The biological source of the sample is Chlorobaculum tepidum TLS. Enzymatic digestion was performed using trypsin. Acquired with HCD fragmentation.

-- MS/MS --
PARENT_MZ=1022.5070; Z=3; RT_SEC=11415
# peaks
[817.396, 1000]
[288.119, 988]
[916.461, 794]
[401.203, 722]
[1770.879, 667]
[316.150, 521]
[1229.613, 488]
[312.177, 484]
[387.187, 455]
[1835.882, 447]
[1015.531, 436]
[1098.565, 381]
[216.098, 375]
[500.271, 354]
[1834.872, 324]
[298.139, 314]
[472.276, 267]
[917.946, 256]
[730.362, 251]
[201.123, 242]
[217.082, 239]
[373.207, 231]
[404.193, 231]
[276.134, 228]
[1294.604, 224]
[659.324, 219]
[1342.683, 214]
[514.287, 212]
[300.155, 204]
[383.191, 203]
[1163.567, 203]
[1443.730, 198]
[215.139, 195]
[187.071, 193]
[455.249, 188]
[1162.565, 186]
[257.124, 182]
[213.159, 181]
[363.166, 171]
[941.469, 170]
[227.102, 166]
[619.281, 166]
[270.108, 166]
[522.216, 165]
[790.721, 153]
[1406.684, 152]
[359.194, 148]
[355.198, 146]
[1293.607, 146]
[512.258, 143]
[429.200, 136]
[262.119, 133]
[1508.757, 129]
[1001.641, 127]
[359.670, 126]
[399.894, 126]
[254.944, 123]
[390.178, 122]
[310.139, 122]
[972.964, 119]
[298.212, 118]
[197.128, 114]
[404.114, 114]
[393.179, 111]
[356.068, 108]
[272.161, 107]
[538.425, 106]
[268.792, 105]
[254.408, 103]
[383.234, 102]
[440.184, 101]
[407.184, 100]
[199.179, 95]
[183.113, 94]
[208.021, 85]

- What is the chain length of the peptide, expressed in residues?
  Number of residues: 27.

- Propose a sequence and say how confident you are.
  VTDALITNFQQPETTLMM(+15.99)VVSAFAEHR
Reliability: 95%

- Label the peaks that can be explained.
  183.11: b2-18
201.12: b2
270.11: int(TDA-18)
288.12: int(TDA)
298.14: b3-18
298.21: int(ALI)
300.16: int(DAL)
312.18: y2
316.15: b3
359.19: a4
363.17: int(TNF)
387.19: b4
390.18: int(NFQ)
401.20: int(TDAL)
404.19: int(FQQ)
429.20: int(PETT)
472.28: a5
500.27: b5
512.26: y4
659.32: y5
730.36: y6
817.40: y7
916.46: y8
917.95: y16^2
972.96: y17-18^2
1015.53: y9
1098.57: y10-64
1162.57: y10
1163.57: y10 13C
1229.61: y11-64
1293.61: y11
1294.60: y11 13C
1342.68: y12-64
1406.68: y12
1443.73: y13-64
1770.88: y16-64
1834.87: y16
1835.88: y16 13C

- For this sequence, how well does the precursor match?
  Calculated m/z: 1022.5072; error: -0.2 ppm.